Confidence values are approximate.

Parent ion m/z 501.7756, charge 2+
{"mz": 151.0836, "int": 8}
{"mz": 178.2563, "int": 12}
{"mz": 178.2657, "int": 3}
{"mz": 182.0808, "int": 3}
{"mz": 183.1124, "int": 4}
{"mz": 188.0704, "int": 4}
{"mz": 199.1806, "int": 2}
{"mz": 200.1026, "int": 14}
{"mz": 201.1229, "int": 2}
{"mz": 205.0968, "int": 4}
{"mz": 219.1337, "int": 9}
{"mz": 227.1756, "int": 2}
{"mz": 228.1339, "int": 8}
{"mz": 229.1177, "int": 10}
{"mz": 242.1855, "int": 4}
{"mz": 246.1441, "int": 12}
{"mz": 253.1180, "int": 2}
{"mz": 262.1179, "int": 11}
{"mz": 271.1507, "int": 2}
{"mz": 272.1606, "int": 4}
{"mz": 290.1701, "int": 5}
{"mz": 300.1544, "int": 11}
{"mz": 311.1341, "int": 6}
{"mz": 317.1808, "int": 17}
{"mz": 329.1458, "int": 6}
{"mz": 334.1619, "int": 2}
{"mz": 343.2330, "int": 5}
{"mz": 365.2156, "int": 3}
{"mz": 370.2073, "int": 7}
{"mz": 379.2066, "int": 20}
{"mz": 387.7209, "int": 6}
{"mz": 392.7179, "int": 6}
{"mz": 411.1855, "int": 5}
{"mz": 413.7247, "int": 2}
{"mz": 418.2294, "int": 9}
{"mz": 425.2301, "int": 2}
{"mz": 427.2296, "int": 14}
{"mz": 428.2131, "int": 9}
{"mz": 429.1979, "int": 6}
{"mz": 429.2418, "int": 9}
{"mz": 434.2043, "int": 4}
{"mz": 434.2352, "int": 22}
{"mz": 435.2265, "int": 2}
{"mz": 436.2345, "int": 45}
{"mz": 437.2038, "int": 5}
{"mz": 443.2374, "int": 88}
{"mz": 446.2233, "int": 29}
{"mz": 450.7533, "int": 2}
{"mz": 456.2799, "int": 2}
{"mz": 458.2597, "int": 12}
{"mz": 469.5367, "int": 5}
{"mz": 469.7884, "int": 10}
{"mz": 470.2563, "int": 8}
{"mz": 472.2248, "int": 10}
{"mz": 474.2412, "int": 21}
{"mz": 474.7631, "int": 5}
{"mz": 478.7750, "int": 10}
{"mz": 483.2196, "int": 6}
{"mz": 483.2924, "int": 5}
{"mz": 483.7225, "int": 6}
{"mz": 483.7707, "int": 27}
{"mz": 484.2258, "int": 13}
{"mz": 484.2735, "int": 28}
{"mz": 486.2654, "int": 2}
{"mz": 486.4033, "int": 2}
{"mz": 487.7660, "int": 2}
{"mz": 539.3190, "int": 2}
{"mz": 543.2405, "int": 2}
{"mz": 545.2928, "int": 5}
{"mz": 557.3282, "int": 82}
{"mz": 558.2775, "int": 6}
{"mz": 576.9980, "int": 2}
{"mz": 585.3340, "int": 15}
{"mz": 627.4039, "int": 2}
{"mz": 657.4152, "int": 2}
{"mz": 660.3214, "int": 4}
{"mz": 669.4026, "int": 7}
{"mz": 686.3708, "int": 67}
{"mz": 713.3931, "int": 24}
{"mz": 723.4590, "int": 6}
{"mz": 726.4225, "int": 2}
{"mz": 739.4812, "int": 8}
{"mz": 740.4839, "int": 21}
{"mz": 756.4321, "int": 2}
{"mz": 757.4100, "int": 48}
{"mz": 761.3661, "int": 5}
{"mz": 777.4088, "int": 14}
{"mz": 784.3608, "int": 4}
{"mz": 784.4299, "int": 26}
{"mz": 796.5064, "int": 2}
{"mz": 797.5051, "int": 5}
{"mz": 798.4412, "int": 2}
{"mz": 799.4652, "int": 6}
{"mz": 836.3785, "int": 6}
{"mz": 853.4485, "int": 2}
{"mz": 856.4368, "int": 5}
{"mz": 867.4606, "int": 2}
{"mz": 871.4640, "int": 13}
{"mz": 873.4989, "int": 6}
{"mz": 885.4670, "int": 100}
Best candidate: KLTDVEAQV
Confidence in the match: very high, 99%
PTMs: none | Chemical formula: C43H75N11O16 | Monoisotopic mass: 1001.5393 Da | Cleavages seen: 7 of 8 | Protein match: Angiopoietin-2 (ANGPT2, O15123) | Observed mass: 1001.537 Da | Residues whose order the peaks leave open: K1-L2
Annotated peaks: 200.1026 int AQ; 228.1339 y2-H2O; 229.1177 y2-NH3; 242.1855 b2; 246.1441 y2; 300.1544 y3-NH3; 311.1341 int EAQ-H2O; 317.1808 y3; 329.1458 int EAQ; 343.2330 b3; 379.2066 b7++; 428.2131 y4-H2O; 429.1979 y4-NH3; 434.2352 b8-H2O++; 443.2374 b8++; 446.2233 y4; 458.2597 b4; 539.3190 b5-H2O; 545.2928 y5; 557.3282 b5; 660.3214 y6; 686.3708 b6; 757.4100 b7; 761.3661 y7; 856.4368 y8-H2O; 867.4606 b8-H2O; 885.4670 b8

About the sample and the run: The sample originates from Homo sapiens. The sample: material: brain tumor tissue; clinical group: medulloblastoma; extract: HLA class I immunoprecipitation (W6/32). Measurement was carried out with no protease digestion. The instrument was Orbitrap Fusion Lumos, and the fragmentation method was CID.